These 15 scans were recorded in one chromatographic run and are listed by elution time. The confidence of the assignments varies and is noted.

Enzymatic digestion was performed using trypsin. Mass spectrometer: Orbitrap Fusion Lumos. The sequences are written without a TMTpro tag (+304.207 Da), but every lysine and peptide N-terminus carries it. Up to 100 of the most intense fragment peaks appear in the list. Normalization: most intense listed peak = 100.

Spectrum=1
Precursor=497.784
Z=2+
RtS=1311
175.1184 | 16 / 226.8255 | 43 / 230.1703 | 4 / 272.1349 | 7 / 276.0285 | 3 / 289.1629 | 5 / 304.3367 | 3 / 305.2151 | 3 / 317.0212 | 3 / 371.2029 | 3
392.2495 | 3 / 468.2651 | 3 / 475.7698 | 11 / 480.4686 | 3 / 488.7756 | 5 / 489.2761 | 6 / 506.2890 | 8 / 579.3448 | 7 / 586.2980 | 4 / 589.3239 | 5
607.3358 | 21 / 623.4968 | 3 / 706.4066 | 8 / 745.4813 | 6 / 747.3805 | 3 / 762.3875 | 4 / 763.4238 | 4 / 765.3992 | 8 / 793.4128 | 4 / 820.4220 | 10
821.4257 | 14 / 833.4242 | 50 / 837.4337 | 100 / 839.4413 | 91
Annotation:
  175.1184 y1 +R
  289.1629 y3 +GG
  489.2761 y5 +TV
  392.2495 b1 +S
  506.2890 b2 +N
  607.3358 b3 +T
  706.4066 b4 +V
  763.4238 b5 +G
  272.1349 y3-17
  371.2029 y4-17
  586.2980 y6-17
  589.3239 b3-18
  579.3448 a3
  488.7756 parent-18^2+
  305.2151 whole tag
Proposed sequence: SNTVGGR
Confidence: high, 90%
Competing matches: nothing close
PTMs: only the fixed ones
Calculated monoisotopic mass: 993.5528 Da
Share of listed intensity explained: 23%
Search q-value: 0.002
Order not fixed by the main ion series: none

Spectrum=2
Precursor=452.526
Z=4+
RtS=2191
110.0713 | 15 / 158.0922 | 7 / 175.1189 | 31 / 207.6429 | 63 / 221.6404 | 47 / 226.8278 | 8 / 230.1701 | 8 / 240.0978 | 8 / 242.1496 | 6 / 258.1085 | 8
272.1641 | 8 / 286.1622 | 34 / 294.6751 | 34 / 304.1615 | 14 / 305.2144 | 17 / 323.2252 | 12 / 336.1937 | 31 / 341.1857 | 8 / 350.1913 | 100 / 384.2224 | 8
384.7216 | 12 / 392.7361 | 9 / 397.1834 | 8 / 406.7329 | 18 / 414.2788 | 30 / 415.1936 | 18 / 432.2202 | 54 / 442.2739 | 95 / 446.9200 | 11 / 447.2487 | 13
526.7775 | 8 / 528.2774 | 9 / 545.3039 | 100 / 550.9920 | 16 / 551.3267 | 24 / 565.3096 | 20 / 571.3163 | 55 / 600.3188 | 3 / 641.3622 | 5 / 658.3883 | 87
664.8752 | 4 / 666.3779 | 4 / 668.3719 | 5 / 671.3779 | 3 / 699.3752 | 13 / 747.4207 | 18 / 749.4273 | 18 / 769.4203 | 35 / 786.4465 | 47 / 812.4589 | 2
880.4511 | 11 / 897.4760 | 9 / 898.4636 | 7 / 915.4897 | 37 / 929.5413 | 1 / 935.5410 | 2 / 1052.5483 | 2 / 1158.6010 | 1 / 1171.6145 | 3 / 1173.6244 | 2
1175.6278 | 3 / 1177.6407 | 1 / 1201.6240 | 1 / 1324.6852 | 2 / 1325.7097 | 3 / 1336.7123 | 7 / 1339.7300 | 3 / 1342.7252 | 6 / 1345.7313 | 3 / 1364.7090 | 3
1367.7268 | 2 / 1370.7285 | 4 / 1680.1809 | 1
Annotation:
  175.1189 y1 +R
  442.2739 b1 +H
  221.6404 b1^2+
  699.3752 b3 +QE
  350.1913 b3^2+
  812.4589 b4 +L
  406.7329 b4^2+
  158.0922 y1-17
  341.1857 b3-18^2+
  414.2788 a1
  671.3779 a3
  110.0713 imm(H)
  305.2144 whole tag
Proposed sequence: HQELGFKAIR
Confidence: very low, 25%
Competing matches: HEQLGFKAIR - very low, 10%

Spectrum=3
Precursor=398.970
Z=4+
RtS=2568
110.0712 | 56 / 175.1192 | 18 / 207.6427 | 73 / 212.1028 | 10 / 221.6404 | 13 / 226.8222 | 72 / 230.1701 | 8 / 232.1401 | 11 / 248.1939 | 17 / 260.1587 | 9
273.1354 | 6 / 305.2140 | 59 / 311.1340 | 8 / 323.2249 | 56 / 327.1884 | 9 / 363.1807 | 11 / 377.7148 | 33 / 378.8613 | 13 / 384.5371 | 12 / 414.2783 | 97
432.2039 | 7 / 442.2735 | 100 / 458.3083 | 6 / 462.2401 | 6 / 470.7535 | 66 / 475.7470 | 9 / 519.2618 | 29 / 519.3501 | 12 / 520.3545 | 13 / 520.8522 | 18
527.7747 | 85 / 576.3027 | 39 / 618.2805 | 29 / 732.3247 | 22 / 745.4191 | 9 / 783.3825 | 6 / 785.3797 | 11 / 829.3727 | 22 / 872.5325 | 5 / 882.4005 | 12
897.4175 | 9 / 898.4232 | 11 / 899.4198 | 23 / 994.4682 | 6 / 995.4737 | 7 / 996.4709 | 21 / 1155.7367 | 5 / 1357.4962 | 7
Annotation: nothing assigned
Proposed sequence: no confident match

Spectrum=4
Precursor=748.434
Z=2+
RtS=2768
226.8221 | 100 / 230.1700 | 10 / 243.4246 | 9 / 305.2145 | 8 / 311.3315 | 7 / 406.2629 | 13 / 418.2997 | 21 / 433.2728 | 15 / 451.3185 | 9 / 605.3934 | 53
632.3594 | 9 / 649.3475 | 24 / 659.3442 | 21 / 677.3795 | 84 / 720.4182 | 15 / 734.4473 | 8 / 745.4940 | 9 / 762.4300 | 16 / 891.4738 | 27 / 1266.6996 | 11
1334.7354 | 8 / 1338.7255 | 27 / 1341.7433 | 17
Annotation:
  451.3185 y1 +K
  605.3934 y3 +PG
  433.2728 b1 +Q
  649.3475 b3 +TD
  762.4300 b4 +L
  891.4738 b5 +E
  305.2145 whole tag
Proposed sequence: QTDLEPGK
Confidence: high, 85%
Competing matches: nothing close
PTMs: only the fixed ones
Calculated monoisotopic mass: 1494.8539 Da
Share of listed intensity explained: 29%
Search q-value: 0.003
Order not fixed by the main ion series: T2-D3, P6-G7

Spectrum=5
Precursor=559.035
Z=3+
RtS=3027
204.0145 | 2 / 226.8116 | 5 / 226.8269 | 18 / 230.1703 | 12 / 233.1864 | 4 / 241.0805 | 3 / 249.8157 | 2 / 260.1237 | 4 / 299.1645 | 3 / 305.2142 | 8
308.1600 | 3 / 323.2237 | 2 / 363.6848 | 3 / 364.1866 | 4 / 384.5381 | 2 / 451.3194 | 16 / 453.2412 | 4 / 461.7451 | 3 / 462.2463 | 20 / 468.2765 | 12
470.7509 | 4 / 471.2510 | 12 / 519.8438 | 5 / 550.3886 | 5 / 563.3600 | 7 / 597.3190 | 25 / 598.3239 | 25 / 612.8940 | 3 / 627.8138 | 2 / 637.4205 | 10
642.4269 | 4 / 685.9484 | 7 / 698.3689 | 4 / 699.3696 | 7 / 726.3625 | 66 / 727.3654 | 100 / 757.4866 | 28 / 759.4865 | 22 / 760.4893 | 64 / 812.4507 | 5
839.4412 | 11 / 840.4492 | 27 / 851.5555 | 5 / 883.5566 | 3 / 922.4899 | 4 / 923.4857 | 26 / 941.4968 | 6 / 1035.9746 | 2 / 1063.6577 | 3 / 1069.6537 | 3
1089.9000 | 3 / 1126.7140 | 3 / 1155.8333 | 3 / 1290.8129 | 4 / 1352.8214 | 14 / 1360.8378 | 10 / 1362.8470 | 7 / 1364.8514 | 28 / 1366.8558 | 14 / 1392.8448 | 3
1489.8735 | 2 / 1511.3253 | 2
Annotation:
  451.3194 y1 +K
  550.3886 y2 +V
  637.4205 y3 +S
  851.5555 y5 +TL
  642.4269 y6^2+ +K
  519.8438 b4^2+
  563.3600 b5^2+ +S
  612.8940 b6^2+ +V
  305.2142 whole tag
Proposed sequence: SKTLSVK
Confidence: moderate, 80%
Competing matches: nothing close

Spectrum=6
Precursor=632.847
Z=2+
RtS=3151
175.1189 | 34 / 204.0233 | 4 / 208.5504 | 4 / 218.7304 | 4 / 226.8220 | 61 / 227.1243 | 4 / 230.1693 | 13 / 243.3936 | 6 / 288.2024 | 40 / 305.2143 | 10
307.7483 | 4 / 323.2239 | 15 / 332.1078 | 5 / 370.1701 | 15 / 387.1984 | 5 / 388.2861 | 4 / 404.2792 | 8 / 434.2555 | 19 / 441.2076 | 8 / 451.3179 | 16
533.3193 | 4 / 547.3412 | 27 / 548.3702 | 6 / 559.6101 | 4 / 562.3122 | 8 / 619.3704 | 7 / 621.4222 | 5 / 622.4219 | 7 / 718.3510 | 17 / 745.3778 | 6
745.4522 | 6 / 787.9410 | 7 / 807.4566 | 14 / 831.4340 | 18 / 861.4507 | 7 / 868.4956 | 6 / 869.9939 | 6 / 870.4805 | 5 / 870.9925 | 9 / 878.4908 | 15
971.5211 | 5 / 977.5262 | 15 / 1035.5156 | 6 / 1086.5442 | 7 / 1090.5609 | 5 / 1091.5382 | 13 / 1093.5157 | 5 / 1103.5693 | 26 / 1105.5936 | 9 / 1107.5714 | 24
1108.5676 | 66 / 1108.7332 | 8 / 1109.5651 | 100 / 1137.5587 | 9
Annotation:
  175.1189 y1 +R
  387.1984 y3 +PD
  718.3510 y6 +PYA
  831.4340 y7 +L
  434.2555 b1 +E
  547.3412 b2 +L
  807.4566 b4 +PY
  878.4908 b5 +A
  370.1701 y3-17
  441.2076 y4-17
  305.2143 whole tag
Proposed sequence: ELPYAPDR
Confidence: moderate, 75%
Competing matches: nothing close

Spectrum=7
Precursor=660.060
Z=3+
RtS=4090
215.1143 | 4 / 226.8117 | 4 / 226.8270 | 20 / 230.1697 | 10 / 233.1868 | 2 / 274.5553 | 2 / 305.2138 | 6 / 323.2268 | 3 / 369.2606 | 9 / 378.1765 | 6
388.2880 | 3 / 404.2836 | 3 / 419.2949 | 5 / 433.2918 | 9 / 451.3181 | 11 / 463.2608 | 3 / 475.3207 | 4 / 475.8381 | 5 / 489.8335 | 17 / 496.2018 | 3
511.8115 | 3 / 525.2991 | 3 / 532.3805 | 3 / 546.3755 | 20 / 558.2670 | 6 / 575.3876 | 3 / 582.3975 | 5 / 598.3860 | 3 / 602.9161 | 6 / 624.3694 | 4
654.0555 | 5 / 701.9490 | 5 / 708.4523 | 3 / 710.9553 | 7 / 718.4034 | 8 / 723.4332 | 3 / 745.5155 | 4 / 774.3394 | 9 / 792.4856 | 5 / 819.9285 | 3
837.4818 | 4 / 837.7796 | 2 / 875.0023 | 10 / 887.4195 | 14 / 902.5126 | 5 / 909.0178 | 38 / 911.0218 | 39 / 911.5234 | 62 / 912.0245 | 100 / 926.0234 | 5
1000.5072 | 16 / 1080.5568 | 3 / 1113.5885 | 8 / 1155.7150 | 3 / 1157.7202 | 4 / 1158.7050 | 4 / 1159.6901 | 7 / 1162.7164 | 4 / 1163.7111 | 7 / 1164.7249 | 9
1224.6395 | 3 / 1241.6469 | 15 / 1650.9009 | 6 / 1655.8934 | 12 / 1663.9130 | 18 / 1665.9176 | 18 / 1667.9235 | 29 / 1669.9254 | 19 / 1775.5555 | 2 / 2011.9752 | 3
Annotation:
  451.3181 y1 +K
  1000.5072 y6
  1113.5885 y7 +I
  1241.6469 y8 +Q
  369.2606 b1^2+ +K
  433.2918 b2^2+ +Q
  489.8335 b3^2+ +I
  1164.7249 b5 +EG
  1224.6395 y8-17
  654.0555 parent-18^3+
  305.2138 whole tag
Proposed sequence: KQIEGMTMK
Confidence: low, 50%
Competing matches: nothing close

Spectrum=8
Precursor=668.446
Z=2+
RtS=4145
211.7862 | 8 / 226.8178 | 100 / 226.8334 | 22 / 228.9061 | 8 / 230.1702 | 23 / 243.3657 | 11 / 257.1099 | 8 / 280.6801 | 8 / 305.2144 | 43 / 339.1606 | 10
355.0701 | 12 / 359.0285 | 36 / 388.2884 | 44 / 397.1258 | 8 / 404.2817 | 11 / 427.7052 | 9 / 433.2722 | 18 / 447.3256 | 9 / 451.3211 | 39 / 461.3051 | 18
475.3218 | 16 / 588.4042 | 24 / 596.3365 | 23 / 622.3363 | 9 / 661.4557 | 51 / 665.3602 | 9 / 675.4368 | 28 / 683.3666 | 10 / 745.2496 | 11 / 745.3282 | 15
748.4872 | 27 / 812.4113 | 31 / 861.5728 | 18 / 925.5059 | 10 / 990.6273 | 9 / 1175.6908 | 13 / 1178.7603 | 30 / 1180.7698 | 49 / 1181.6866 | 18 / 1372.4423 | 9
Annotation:
  451.3211 y1 +K
  661.4557 y3 +PL
  748.4872 y4 +S
  861.5728 y5 +I
  475.3218 b2 +GI
  588.4042 b3 +I
  675.4368 b4 +S
  447.3256 a2
  305.2144 whole tag
Proposed sequence: GIISPLK
Confidence: very low, 35%
Competing matches: nothing close

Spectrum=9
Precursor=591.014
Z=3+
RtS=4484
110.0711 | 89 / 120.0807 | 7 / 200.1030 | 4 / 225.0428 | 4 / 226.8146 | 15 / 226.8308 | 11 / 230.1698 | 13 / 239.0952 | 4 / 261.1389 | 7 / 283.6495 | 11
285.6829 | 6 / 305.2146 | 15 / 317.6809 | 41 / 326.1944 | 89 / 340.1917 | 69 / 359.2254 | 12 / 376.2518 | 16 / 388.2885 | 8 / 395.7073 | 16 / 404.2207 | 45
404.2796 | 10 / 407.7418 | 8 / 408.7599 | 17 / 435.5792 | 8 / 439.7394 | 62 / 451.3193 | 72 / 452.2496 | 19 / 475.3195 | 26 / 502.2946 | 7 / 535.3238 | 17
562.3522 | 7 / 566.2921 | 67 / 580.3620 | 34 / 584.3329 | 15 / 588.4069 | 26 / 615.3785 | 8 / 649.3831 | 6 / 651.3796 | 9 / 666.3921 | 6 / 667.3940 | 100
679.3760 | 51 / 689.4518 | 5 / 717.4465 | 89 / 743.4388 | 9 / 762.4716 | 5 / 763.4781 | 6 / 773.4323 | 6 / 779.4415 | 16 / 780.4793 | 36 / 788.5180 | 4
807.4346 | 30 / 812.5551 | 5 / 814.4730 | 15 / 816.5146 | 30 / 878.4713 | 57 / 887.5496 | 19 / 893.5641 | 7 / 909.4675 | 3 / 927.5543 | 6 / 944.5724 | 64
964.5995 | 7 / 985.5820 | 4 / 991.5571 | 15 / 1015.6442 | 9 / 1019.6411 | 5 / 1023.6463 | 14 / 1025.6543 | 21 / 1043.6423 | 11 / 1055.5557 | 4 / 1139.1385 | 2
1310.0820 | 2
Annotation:
  451.3193 y1 +K
  580.3620 y2 +E
  667.3940 y3 +S
  780.4793 y4 +L
  893.5641 y5 +L
  964.5995 y6 +A
  452.2496 b1 +M(+15.99)
  566.2921 b2 +N
  679.3760 b3 +I
  807.4346 b4 +Q
  878.4713 b5 +A
  991.5571 b6 +L
  562.3522 y2-18
  649.3831 y3-18
  762.4716 y4-18
  502.2946 b2-64
  615.3785 b3-64
  743.4388 b4-64
  814.4730 b5-64
  927.5543 b6-64
  651.3796 a3
  779.4415 a4
  305.2146 whole tag
Proposed sequence: M(+15.99)NIQALLSEK
Confidence: very high, 99%
Competing matches: nothing close
PTMs: oxidation on M1
Calculated monoisotopic mass: 1770.0207 Da
Share of listed intensity explained: 38%
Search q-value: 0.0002
Order not fixed by the main ion series: none

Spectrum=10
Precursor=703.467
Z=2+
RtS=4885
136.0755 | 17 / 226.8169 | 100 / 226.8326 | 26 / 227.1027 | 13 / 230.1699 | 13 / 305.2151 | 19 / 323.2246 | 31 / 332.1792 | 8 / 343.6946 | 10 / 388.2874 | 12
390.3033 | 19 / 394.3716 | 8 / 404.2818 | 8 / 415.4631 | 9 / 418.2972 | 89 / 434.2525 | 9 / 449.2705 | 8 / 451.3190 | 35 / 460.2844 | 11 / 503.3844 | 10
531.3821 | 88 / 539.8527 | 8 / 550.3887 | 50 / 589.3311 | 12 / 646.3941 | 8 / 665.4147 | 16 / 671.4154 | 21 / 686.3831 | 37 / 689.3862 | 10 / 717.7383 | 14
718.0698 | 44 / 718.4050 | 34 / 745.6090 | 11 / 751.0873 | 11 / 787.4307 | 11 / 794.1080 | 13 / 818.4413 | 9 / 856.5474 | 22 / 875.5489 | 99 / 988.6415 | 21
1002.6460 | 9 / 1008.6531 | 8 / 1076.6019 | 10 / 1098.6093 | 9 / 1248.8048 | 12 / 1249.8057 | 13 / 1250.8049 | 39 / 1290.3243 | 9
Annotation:
  451.3190 y1 +K
  550.3887 y2 +V
  665.4147 y3 +D
  875.5489 y5 +PI
  988.6415 y6 +I
  418.2972 b1 +L
  531.3821 b2 +I
  856.5474 b5 +PID
  390.3033 a1
  503.3844 a2
  305.2151 whole tag
Proposed sequence: LIPIDVK
Confidence: low, 60%
Competing matches: nothing close

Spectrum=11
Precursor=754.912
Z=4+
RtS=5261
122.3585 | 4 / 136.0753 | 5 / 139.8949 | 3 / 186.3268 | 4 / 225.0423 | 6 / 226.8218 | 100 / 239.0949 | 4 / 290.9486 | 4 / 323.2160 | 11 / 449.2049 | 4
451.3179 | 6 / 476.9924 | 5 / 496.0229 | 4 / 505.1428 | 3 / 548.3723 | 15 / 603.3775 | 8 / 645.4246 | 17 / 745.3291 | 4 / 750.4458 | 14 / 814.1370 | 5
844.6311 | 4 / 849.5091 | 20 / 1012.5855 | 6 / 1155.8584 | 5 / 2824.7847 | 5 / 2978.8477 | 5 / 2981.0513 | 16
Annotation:
  451.3179 y1 +K
  548.3723 y2 +P
  645.4246 y3 +P
  323.2160 y3^2+
  603.3775 b3 +QGL
  750.4458 b4 +F
  849.5091 b5 +V
  1012.5855 b6 +Y
  136.0753 imm(Y)
Proposed sequence: QGLFVYPSLTVTWDGSTTNPPK
Confidence: high, 90%
Competing matches: nothing close
PTMs: only the fixed ones
Calculated monoisotopic mass: 3015.6203 Da
Share of listed intensity explained: 36%
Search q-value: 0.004
Order not fixed by the main ion series: Q1-L3, P7-N19

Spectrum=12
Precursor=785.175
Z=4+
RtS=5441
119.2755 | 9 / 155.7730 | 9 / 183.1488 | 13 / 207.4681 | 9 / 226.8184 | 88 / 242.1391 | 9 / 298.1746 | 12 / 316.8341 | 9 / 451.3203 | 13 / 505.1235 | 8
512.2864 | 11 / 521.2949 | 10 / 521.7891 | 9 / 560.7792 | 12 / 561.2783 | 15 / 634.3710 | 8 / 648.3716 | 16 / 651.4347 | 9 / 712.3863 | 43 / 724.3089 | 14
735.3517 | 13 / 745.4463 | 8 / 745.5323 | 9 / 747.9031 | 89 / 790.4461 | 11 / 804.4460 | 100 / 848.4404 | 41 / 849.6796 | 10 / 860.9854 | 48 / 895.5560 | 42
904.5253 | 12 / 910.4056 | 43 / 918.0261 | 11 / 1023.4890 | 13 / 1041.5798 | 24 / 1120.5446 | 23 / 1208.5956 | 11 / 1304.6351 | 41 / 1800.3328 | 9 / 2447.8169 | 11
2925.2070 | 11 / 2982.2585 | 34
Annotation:
  724.3089 y6
  910.4056 y8 +SV
  1023.4890 y9 +I
  1120.5446 y10 +P
  560.7792 y10^2+
  1304.6351 y12 +PS
  904.5253 b5
  1041.5798 b6 +H
  521.2949 b6^2+
  712.3863 b10^2+
  747.9031 b11^2+ +A
  804.4460 b12^2+ +L
  860.9854 b13^2+ +L
  512.2864 b6-18^2+
  298.1746 LPS internal
  561.2783 y10^2+ 13C
Proposed sequence: VQQMIHPGVEALLLPSPISVEMSAMR
Confidence: high, 90%
Competing matches: nothing close
PTMs: only the fixed ones
Calculated monoisotopic mass: 3136.6772 Da
Share of listed intensity explained: 54%
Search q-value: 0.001
Order not fixed by the main ion series: V1-I5, P7-E10, P15-S16, S19-V20, E21-R26

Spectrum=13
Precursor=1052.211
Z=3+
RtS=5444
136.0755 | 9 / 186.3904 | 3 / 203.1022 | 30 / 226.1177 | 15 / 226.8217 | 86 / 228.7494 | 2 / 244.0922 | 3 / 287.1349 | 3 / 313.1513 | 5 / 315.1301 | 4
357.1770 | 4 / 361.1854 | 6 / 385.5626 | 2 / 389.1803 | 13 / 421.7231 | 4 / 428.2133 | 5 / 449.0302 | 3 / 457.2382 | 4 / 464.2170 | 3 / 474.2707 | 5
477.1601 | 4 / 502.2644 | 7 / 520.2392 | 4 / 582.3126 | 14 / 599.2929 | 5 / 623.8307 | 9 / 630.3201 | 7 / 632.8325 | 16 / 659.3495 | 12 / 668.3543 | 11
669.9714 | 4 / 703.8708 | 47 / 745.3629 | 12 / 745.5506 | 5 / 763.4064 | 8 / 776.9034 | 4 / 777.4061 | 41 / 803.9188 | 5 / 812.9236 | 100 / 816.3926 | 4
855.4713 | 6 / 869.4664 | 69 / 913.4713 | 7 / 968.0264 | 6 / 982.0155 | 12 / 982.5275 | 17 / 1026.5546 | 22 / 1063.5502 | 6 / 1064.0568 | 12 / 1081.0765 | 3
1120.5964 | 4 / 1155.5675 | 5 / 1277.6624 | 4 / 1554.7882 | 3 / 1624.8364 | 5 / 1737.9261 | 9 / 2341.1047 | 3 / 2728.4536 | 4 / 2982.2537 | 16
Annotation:
  203.1022 y2 +PS
  913.4713 b5
  1026.5546 b6 +I
  582.3126 b7^2+ +H
  632.8325 b8^2+ +T
  668.3543 b9^2+ +A
  703.8708 b10^2+ +A
  777.4061 b11^2+ +F
  1624.8364 b12 +A
  812.9236 b12^2+
  1737.9261 b13 +L
  869.4664 b13^2+
  982.0155 b15^2+ +PQ
  1063.5502 b16^2+ +Y
  313.1513 y3-18
  623.8307 b8-18^2+
  659.3495 b9-18^2+
  803.9188 b12-18^2+
  226.1177 PQ internal
  244.0922 QD internal
  287.1349 ASQ internal
  315.1301 QDA internal
  357.1770 LQD internal
  361.1854 AAFA internal
  389.1803 PQY internal
  428.2133 LQDA internal
  502.2644 LPQY internal
  520.2392 YLQD internal
  630.3201 PQYLQ internal
  136.0755 imm(Y)
  1064.0568 b16^2+ 13C
Proposed sequence: YYNPAIHTAAFALPQYLQDALASQPS
Confidence: high, 90%
Competing matches: nothing close
PTMs: only the fixed ones
Calculated monoisotopic mass: 3153.6096 Da
Share of listed intensity explained: 69%
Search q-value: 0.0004
Order not fixed by the main ion series: Y1-A5, P14-Q15, L17-Q24, P25-S26

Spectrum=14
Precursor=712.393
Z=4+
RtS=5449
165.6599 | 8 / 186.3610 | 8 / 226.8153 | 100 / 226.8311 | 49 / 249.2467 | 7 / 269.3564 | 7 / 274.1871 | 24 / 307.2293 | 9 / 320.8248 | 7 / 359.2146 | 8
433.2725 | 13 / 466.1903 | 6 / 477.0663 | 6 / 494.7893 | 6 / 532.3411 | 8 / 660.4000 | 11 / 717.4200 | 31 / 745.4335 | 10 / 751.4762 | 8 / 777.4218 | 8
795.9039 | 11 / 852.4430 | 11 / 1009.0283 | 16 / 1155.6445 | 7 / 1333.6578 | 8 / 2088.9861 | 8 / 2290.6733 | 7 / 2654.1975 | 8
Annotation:
  274.1871 y2 +VR
  1333.6578 y12
  795.9039 y14^2+ +TR
  852.4430 y15^2+ +I
  1009.0283 y18^2+ +AEL
  433.2725 b2 +GA
  532.3411 b3 +V
  660.4000 b4 +Q
  717.4200 b5 +G
Proposed sequence: GAVQGIAELITRPGLMNVDFADVR
Confidence: high, 90%
Competing matches: nothing close
PTMs: only the fixed ones
Calculated monoisotopic mass: 2845.5445 Da
Share of listed intensity explained: 32%
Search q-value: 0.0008
Order not fixed by the main ion series: G1-A2, A7-L9, T11-R12, P13-D22, V23-R24

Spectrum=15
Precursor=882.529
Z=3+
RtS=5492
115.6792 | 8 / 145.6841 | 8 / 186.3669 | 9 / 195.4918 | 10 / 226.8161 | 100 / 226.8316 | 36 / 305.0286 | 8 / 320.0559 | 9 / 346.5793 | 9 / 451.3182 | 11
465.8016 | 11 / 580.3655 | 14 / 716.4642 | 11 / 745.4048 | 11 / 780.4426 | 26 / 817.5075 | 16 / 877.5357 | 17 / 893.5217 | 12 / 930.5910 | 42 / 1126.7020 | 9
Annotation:
  451.3182 y1 +K
  580.3655 y2 +E
  780.4426 y4 +AE
  893.5217 y5 +L
  716.4642 b4
  817.5075 b5 +T
  930.5910 b6 +L
  1126.7020 b8 +PV
Proposed sequence: QLGLTLPVIGVTANALAEEK
Confidence: high, 90%
Competing matches: nothing close
PTMs: only the fixed ones
Calculated monoisotopic mass: 2644.5660 Da
Share of listed intensity explained: 37%
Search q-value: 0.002
Order not fixed by the main ion series: Q1-L4, P7-V8, I9-A15, A17-E18